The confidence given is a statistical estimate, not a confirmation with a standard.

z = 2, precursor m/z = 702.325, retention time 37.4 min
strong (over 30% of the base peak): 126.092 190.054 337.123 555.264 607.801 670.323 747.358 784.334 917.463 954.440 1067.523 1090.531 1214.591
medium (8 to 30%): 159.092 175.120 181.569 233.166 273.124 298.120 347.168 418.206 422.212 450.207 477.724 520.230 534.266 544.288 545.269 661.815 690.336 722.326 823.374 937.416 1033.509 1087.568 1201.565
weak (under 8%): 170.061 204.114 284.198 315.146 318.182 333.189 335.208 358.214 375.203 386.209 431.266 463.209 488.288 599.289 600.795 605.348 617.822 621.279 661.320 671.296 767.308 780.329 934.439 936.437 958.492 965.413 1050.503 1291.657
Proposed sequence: [+42.0106]-M[+15.9949]FIK[+42.0106]NDHAGDR, probability 0.99
Mods: acetylation on the N-terminus, oxidation on M1 and acetylation on K4
Chemical formula: C59H90N18O20S
Share of listed intensity explained: 61%
Bond coverage: 8 of 10
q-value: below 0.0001
Source protein: Phospho-2-dehydro-3-deoxyheptonate aldolase, phenylalanine-inhibited (ARO3, P14843)
Position in protein: 1-11
Species: Saccharomyces cerevisiae
Peak assignments: y8 = 954.440, b1 = 190.054, y7 = 784.334, y5 = 555.264, b2 = 337.123, prec-CH4SO++ = 670.323, y10++ = 607.801, y9 = 1067.523, imm K(ac)-NH3 = 126.092, y10 = 1214.591, y1 = 175.120, y8++ = 477.724, y4 = 418.206, y9++ = 534.266, y3 = 347.168, b3 = 450.207, b2-CH4SO = 273.124, y8-NH3 = 937.416, a3 = 422.212, b3-CH4SO = 386.209, y7-NH3 = 767.308, int(FIK[+42.0106]) = 431.266, y8-H2O = 936.437, y9-NH3 = 1050.503, y10-NH3++ = 599.289, int(IK[+42.0106]) = 284.198
Probable second peptide in the scan: WQGPLTTSAQC[+57.0215]R (2+), giving b2 = 315.146, y3 = 463.209, y5 = 621.279, y6 = 722.326, y7 = 823.374, y9 = 1033.509, y10 = 1090.531

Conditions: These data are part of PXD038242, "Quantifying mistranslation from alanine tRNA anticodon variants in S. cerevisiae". The specimen is from Saccharomyces cerevisiae. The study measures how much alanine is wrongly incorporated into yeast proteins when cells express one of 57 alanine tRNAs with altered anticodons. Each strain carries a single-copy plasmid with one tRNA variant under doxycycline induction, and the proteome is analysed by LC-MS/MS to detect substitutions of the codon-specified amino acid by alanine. Recorded for this sample: material: cells; medium: medium lacking leucine and uracil. The enzyme used for digestion was trypsin. MS/MS on Orbitrap Eclipse, fragmentation by HCD.